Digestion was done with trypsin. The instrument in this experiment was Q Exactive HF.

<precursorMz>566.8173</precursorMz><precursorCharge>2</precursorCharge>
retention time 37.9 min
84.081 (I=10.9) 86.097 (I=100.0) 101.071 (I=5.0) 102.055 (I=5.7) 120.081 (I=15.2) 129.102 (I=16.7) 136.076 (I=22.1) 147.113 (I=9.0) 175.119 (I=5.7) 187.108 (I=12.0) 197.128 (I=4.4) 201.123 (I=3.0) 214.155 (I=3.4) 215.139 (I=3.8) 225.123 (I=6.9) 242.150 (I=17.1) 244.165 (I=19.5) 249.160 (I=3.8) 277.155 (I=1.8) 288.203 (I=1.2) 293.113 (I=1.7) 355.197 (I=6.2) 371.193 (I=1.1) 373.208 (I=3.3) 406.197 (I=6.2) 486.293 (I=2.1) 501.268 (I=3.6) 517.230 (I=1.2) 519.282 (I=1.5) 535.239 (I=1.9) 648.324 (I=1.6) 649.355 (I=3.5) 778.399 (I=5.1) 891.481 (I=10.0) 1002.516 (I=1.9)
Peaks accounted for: 147.113: y1, 244.165: y2, 373.208: y3, 486.293: y4, 649.355: y5, 778.399: y6, 891.481: y7, 242.150: b2, 129.102: y1-H2O, 355.197: y3-H2O, 1002.516: y8-NH3, 501.268: y8-H2O++, 225.123: b2-NH3, 214.155: a2, 249.160: int. YI-CO, 277.155: int. YI, 293.113: int. EY, 371.193: int. QIE, 406.197: int. IEY, 519.282: int. IEYI, 535.239: int. EYIE, 84.081: imm. K-NH3, 86.097: imm. L/I, 101.071: imm. Q, 102.055: imm. E, 136.076: imm. Y
Best hit: IQIEYIEPK, very high, 99%
Precursor error: +2.2 ppm | Share of listed intensity explained: 85% | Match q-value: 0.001 | Neutral mass: 1131.620 Da | Order taken from the database: I1-Q2